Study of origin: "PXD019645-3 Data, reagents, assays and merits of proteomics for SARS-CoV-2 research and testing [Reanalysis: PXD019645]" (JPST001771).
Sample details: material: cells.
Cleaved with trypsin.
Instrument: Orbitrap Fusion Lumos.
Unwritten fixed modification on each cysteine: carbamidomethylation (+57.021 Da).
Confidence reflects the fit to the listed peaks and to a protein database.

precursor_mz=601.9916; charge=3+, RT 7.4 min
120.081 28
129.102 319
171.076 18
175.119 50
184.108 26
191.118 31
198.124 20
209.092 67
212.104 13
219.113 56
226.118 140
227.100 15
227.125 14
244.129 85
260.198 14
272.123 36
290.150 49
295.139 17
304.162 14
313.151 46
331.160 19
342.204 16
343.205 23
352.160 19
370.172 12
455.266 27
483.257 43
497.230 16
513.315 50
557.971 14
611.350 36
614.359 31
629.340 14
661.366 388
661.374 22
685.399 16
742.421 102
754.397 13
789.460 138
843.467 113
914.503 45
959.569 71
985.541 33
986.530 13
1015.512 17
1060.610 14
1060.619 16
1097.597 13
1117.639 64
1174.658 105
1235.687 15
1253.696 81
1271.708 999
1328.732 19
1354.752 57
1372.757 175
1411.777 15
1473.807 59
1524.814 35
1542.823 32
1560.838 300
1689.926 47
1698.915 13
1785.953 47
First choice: DKSTTPGGTGIKPFLER - very strong, 99%
PTMs: none; Monoisotopic mass: 1802.9527 Da; Precursor error: +0.2 ppm; Explained intensity: 67%; Backbone bonds with an ion: 12 of 16; Neutral mass: 1802.953 Da; Order not shown by the fragments: D1-K2, G10-I11, P13-L15
Peak annotations: imm(F) 120.081, y1 175.119, internal-PGG 212.104, b2-H2O 226.118, b2-NH3 227.100, b2 244.129, y2 304.162, b3-H2O 313.151, b3 331.160, internal-PGGTG 370.172, internal-PGGTGI 483.257, y5 661.366, y6 789.460, y8 959.569, b11 1015.512, y9 1060.619, y10 1117.639, y11 1174.658, y12-H2O 1253.696, y12 1271.708, y13-H2O 1354.752, y13 1372.757, y14 1473.807, y15-H2O 1542.823, y15 1560.838